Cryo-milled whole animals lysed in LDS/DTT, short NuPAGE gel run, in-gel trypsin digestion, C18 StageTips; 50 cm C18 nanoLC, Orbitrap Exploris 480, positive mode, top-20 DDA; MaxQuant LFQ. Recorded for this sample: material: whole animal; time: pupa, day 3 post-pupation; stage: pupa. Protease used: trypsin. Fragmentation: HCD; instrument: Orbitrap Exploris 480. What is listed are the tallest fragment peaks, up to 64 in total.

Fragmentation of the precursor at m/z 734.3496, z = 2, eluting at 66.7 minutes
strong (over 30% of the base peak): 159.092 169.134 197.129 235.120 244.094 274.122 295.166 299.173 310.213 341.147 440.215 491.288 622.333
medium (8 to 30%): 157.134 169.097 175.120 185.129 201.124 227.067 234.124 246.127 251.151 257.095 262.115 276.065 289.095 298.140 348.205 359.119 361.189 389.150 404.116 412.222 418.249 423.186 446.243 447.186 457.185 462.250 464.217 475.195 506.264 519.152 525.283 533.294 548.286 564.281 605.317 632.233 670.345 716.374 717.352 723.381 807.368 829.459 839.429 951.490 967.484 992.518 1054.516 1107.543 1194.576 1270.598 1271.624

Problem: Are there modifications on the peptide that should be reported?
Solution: Yes - carbamidomethylation on C2.

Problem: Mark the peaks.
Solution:
622.333 y6
274.122 b2
723.381 y7
246.127 a2
1194.576 y11
525.283 y5
389.150 b3
951.490 y9
632.233 b5

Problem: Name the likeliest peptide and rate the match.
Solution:
- LC[+57.0215]DQDITPHINAA [0.99]

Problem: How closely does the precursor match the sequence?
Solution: The error is +1.5 ppm relative to the theoretical m/z of 734.3485.